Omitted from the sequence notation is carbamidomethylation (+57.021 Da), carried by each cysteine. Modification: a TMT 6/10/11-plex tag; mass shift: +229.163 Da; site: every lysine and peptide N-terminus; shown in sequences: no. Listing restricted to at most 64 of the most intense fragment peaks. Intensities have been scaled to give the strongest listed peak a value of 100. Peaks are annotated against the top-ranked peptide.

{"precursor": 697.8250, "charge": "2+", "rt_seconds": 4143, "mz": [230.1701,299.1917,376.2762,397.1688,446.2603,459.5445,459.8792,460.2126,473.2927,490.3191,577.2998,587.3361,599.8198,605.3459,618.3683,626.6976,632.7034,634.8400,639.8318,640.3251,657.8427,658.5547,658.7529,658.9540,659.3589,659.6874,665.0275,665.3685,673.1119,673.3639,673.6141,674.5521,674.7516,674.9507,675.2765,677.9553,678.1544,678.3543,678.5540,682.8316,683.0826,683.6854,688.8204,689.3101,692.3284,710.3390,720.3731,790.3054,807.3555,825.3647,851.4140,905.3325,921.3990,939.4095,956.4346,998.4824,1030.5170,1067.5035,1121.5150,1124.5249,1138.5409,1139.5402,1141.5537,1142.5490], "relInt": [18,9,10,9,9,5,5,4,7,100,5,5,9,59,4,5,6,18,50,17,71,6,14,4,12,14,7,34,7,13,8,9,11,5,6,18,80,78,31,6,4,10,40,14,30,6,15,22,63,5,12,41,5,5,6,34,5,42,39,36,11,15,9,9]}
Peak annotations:
y1	376.2762
y2	490.3191
y3	605.3459
y4	720.3731
y5	851.4140
y6	998.4824
b1	397.1688
b3	675.2765
b4	790.3054
b5	905.3325
y2-NH3	473.2927
y3-H2O	587.3361
b2-H3PO4	446.2603
b3-H3PO4	577.2998
b4-H3PO4	692.3284
b5-H3PO4	807.3555
b6-H3PO4	921.3990
precursor-H2O^2	688.8204
precursor-NH3^2	689.3101
whole tag	230.1701
ID: S[Phospho]FMDDNK
Estimated confidence: 99%
Precursor mass error: -0.0 ppm; Matched intensity: 40%; Bonds covered: 6 of 6; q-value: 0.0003; Protein: RAVE complex protein Rav1 C-terminal domain-containing protein (PF3D7_0804500, A0A143ZZV5); Position in protein: 5388-5394; Taxon: Plasmodium falciparum; Residues whose order the peaks leave open: none

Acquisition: Origin (species): Plasmodium falciparum 3D7. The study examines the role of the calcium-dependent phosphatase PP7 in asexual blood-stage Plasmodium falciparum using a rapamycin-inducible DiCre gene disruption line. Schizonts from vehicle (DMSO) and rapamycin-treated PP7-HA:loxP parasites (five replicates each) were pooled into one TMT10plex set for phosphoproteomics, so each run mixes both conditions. Conditions of this sample: strain: 3D7 DiCre PP7-HA:loxP; material: schizonts (saponin-lysed parasite pellet); medium: RPMI 1640 with Albumax II in human erythrocytes; extract: SMOAC phosphopeptide enrichment, basic reversed-phase fractionation; tmt channels: vehicle (DMSO) vs rapamycin-induced PP7 disruption, 5 each; fraction: fraction 4. Digestion was done with trypsin. The spectra come from Orbitrap Eclipse, and fragmentation was by CID.